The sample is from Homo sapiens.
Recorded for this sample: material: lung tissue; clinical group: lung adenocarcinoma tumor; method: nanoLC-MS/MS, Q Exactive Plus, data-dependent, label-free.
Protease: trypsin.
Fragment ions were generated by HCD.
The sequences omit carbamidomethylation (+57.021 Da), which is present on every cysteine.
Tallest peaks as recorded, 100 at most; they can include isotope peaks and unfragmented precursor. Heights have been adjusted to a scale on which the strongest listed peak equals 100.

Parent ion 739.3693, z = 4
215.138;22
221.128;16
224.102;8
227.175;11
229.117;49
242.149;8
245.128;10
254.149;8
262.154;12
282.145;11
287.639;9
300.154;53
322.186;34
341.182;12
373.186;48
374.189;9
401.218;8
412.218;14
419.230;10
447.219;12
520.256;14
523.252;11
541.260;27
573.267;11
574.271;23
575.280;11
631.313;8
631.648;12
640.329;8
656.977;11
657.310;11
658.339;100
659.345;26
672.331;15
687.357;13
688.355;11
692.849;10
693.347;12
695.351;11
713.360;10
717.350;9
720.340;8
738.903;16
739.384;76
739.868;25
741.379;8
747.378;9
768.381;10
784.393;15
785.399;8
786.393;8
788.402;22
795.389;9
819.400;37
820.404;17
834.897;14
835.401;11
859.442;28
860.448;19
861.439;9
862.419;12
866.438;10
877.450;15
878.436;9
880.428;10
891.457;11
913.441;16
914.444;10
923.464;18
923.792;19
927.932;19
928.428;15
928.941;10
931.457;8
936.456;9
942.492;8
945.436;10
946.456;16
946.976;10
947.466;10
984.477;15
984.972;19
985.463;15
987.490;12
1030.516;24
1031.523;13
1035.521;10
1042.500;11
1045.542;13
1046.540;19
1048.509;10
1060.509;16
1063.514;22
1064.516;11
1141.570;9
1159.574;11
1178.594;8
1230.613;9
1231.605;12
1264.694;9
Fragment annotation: 322.186 y2 +FR; 574.271 y4 +HD; 287.639 y4 2+; 687.357 y5 +L; 788.402 y6 +T; 859.442 y7 +A; 987.490 y8 +Q; 862.419 y14 2+; 946.456 y16 2+ +PA; 631.313 y16 3+; 1063.514 b11; 1231.605 b13 +PA; 741.379 b15 2+ +HL; 927.932 b18 2+ +DEE; 984.477 b19 2+ +L; 1048.509 b20 2+ +Q; 878.436 b25 3+; 523.252 b11-H2O 2+; 1035.521 a11; 575.280 y4 isotope; 631.648 y16 3+ isotope; 688.355 y5 isotope; 860.448 y7 isotope; 928.428 b18 2+ isotope; 984.972 b19 2+ isotope; 1064.516 b11 isotope
ID: [Acetyl]-GEAGERGPPGLPAHLDEELQATLHDFR (prob. 90%)
Formula: C128H196N38O43 | Precursor mass error: +5.5 ppm | Intensity explained: 25% | Protein's organism: Homo sapiens | Order not shown by the fragments: G1-L11, P12-A13, H14-L15, D16-E18, H24-D25, F26-R27